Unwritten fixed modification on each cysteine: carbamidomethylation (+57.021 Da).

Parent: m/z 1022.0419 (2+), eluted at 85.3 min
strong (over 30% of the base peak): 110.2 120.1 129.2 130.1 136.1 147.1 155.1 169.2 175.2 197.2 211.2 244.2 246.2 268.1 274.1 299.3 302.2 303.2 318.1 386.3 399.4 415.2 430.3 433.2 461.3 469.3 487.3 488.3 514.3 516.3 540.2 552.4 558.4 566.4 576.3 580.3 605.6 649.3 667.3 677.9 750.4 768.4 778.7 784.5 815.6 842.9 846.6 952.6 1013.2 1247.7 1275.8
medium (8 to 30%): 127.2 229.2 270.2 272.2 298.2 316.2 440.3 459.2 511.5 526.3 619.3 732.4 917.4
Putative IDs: {"(+26.02)-KYDFSTPYTVSGIQALVK": 0.85, "something unlisted": 0.15}
Monoisotopic mass: 2042.0724 Da
Precursor mass error: -1.6 ppm
Measured neutral mass: 2042.069 Da
Fragment assignments: y(1) +K = 147.1, y(2) +V = 246.2, y(4) +AL = 430.3, y(5) +Q = 558.4, y(8) +SGI = 815.6, y(12) = 1275.8, y(14)++ +ST = 732.4, b(1) +(+26.02)-K = 155.1, b(2) +Y = 318.1, b(3) +D = 433.2, b(4) +F = 580.3, b(5) +S = 667.3, b(6) +T = 768.4, y(2)-NH3 = 229.2, b(3)-H2O = 415.2, b(5)-H2O = 649.3, a(1) = 127.2, p-H2O++ = 1013.2, imm F = 120.1, imm Y = 136.1

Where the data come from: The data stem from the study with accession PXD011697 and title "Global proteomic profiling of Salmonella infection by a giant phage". The biological source of the sample is Salmonella phage SPN3US. Sample details: material: cells; medium: M9CA medium with glucose. The digest was prepared with trypsin. Measurements were performed with Orbitrap Fusion Lumos as the instrument. Fragment masses are of low resolution, good to about 0.5 m/z.